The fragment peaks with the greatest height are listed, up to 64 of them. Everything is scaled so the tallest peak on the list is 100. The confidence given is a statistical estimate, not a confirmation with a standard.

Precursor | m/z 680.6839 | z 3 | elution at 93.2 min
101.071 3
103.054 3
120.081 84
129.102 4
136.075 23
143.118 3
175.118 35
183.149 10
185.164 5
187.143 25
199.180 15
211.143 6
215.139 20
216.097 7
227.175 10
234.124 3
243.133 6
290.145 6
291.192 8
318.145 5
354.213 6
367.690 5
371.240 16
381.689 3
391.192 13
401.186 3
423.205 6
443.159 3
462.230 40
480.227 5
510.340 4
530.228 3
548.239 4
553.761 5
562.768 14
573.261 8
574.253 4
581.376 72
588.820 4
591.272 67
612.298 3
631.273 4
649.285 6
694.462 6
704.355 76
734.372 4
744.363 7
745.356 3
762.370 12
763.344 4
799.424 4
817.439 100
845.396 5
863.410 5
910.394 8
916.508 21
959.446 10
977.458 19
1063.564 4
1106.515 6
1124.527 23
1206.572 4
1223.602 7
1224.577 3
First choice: TLTEM(+15.99)GITNFVILEATDR
Certainty: near certain
Modified residues: oxidation on M5; Molecular formula: C88H146N22O31S; Precursor mass error: +2.6 ppm; Cleavages seen: 13 of 17; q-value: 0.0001; Stretches of unproven order: T1-L2, T3-G6
Fragment matches:
- 175.118: y1
- 290.145: y2
- 391.192: y3
- 462.230: y4
- 591.272: y5
- 704.355: y6
- 817.439: y7
- 916.508: y8
- 215.139: b2
- 649.285: b6
- 762.370: b7
- 863.410: b8
- 977.458: b9
- 1124.527: b10
- 1223.602: b11
- 573.261: y5-H2O
- 799.424: y7-H2O
- 574.253: b5-H2O
- 631.273: b6-H2O
- 744.363: b7-H2O
- 959.446: b9-H2O
- 1106.515: b10-H2O
- 1206.572: b11-NH3
- 187.143: a2
- 734.372: a7
- 199.180: internal-IL-CO
- 216.097: internal-TN
- 227.175: internal-IL
- 243.133: internal-LE
- 318.145: internal-M(+15.99)GI
- 120.081: immonium F

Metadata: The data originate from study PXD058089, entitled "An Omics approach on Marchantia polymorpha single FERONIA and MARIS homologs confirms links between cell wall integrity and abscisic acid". Source organism: Marchantia polymorpha. The sample: run type: fraction series; material: thallus with rhizoids; pooled conditions: Tak-1, Tak-2, Mpfer-1, Mpmri-1; extract: strong cation exchange fractionation; fraction: SCX fraction 7. Proteins were proteolysed with trypsin. MS/MS on Q Exactive Plus, fragmentation by HCD.